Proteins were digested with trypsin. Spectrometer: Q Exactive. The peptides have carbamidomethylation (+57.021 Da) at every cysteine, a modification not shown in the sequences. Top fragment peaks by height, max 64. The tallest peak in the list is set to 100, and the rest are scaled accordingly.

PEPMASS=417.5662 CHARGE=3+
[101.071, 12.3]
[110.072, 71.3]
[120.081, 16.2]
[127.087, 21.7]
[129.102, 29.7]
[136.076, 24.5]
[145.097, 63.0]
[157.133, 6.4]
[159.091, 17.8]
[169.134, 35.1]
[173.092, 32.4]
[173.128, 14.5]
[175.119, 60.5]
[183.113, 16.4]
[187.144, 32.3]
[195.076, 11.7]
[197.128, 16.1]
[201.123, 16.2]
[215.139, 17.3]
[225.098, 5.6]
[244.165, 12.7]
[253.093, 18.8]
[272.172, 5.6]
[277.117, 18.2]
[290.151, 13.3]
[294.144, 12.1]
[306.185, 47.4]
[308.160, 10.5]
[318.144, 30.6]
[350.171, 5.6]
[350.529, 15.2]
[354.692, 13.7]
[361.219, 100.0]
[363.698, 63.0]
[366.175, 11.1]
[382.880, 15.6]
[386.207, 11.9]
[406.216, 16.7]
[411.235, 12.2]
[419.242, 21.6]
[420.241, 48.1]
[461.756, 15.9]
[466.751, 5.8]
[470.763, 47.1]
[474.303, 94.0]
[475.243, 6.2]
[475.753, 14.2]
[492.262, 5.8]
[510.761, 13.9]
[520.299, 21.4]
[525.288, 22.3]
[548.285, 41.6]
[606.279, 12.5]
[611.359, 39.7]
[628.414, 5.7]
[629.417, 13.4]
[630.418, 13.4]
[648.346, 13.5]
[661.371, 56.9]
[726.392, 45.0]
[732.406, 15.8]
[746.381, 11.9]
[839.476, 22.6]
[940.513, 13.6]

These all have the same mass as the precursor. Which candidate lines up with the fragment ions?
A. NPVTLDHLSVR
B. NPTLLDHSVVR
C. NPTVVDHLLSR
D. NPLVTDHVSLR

The answer is A, NPVTLDHLSVR.

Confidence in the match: 99%
Fragment ions: 110.072 -> Imm-H, 169.134 -> int. PV-CO, 173.128 -> int. VT-CO, 175.119 -> y1, 183.113 -> int. VT-H2O, 187.144 -> int. TL-CO, 195.076 -> b2-NH3, 197.128 -> int. PV, 201.123 -> int. VT, 215.139 -> int. TL, 225.098 -> int. DH-CO, 253.093 -> int. DH, 294.144 -> b3-NH3, 306.185 -> y5²⁺, 354.692 -> y6-H2O²⁺, 361.219 -> y3, 363.698 -> y6²⁺, 366.175 -> int. LDH, 411.235 -> y7-H2O²⁺, 420.241 -> y7²⁺, 461.756 -> y8-H2O²⁺, 470.763 -> y8²⁺, 474.303 -> y4, 520.299 -> y9²⁺, 611.359 -> y5, 726.392 -> y6, 839.476 -> y7, 940.513 -> y8